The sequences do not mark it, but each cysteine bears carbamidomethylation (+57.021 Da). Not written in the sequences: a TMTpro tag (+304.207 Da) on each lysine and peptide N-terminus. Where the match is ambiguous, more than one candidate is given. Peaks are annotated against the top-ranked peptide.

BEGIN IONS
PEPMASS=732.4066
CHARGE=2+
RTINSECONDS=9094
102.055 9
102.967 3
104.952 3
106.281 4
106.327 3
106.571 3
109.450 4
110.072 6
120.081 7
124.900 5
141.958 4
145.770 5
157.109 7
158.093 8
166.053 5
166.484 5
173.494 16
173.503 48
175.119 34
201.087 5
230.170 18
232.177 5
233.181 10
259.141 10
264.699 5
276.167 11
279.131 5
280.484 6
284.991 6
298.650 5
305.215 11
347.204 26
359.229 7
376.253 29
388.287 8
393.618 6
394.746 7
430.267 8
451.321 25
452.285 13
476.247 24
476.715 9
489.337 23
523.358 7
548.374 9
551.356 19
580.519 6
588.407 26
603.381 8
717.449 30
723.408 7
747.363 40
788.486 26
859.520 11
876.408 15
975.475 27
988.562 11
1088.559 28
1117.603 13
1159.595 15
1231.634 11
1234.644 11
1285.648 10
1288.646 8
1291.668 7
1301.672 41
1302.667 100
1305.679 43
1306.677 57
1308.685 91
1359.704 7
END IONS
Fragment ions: 102.06 imm E; 157.11 y1-H2O; 158.09 y1-NH3; 175.12 y1; 259.14 y2-NH3; 276.17 y2; 305.22 whole tag; 347.20 y3; 376.25 b1; 476.25 y4; 489.34 b2; 588.41 b3; 717.45 b4; 723.41 p-H2O 2+; 747.36 y7; 788.49 b5; 859.52 b6; 876.41 y8; 975.48 y9; 988.56 b7; 1088.56 y10; 1117.60 b8
Best candidate: ALVEAAEEATR, 99%
Mods: only the fixed ones; Molecular formula: C56[13C]7H107N15[15N]2O22; Explained intensity: 37%; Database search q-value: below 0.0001; From protein: E3 ubiquitin-protein ligase TRIM56 (Trim56, Q80VI1); Protein's organism: Mus musculus; Order not shown by the fragments: none

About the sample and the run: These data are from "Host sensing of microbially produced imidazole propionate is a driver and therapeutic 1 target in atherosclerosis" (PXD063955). The sample is from Mus musculus. Digestion: trypsin. Mass spectrometer: Orbitrap Fusion. Fragmentation method: HCD.